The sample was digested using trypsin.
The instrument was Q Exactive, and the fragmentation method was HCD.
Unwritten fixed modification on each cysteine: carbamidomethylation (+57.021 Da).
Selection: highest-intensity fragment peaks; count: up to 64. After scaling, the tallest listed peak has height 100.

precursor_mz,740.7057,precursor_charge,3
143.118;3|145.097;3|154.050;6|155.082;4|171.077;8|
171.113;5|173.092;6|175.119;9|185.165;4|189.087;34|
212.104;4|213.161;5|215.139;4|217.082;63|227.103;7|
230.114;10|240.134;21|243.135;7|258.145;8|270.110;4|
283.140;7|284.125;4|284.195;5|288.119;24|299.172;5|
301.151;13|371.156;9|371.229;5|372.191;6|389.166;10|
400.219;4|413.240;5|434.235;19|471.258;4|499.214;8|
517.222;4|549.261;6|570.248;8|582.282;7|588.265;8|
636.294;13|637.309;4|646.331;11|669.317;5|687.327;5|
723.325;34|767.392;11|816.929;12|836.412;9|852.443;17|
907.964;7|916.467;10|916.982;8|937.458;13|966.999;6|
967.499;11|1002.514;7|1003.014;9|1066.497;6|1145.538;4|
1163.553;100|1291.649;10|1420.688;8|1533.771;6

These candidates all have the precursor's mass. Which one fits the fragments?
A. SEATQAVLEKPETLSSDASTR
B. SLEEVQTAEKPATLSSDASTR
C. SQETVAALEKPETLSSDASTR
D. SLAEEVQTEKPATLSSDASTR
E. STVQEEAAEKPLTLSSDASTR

The peptide is SEATQAVLEKPETLSSDASTR (A). The counts of b and y ions that match are 26 for A, 7 for B, 17 for C, 7 for D and 8 for E.

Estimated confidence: 0.99
Explained peaks: int(AV-28) at 143.118, int(AT-28) at 145.097, int(AT-18) at 155.082, int(AV) at 171.113, int(AT) at 173.092, y1 at 175.119, int(VL-28) at 185.165, a2 at 189.087, int(TQ-18) at 212.104, int(VL) at 213.161, int(TL) at 215.139, b2 at 217.082, int(PE) at 227.103, int(TQ) at 230.114, int(EK-18) at 240.134, int(LE) at 243.135, int(EK) at 258.145, b3-18 at 270.110, int(ATQ-18) at 283.140, int(AVL) at 284.195, b3 at 288.119, int(QAV) at 299.172, int(ATQ) at 301.151, b4-18 at 371.156, int(LEK) at 371.229, b4 at 389.166, int(TQAV) at 400.219, int(AVLE) at 413.240, y4 at 434.235, b5-18 at 499.214, b5 at 517.222, y5 at 549.261, b6-18 at 570.248, y11^2 at 582.282, b6 at 588.265, y6 at 636.294, y12^2 at 646.331, b7-18 at 669.317, b7 at 687.327, y7 at 723.325, y14^2 at 767.392, y15^2 at 816.929, y8 at 836.412, y16^2 at 852.443, y17-17^2 at 907.964, y17^2 at 916.467, y9 at 937.458, y18^2 at 966.999, y18^2 13C at 967.499, y19^2 at 1002.514, y19^2 13C at 1003.014, y10 at 1066.497, y11-18 at 1145.538, y11 at 1163.553, y12 at 1291.649, y13 at 1420.688, y14 at 1533.771